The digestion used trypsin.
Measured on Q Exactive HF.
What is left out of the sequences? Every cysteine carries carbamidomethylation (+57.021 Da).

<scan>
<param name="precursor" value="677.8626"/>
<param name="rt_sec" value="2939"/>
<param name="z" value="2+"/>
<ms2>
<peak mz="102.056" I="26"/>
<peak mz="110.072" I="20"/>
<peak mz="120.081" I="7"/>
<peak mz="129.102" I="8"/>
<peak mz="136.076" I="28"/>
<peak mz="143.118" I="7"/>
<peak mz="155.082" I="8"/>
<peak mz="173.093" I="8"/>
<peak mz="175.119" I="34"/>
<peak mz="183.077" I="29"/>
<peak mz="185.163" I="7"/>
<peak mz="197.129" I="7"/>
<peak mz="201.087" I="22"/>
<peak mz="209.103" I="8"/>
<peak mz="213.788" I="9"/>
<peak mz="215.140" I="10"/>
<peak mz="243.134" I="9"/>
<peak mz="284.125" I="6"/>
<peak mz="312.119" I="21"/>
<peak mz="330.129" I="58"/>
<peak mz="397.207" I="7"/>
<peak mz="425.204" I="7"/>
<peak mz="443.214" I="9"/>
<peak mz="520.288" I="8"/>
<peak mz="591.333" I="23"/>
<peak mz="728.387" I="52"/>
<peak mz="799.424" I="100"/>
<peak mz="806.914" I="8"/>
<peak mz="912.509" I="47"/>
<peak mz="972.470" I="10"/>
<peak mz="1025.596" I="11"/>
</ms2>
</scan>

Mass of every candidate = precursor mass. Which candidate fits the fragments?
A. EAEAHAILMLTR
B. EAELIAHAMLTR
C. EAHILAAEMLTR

B, that is, EAELIAHAMLTR.

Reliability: 0.99
Fragment ions: a1 102.06, immonium H 110.07, a2 173.09, y1 175.12, b2-H2O 183.08, int. LT-H2O 197.13, b2 201.09, int. AH 209.10, int. LT 215.14, int. EL 243.13, b3-H2O 312.12, b3 330.13, b4-H2O 425.20, b4 443.21, y4 520.29, y5 591.33, y6 728.39, y7 799.42, y8 912.51, y9 1025.60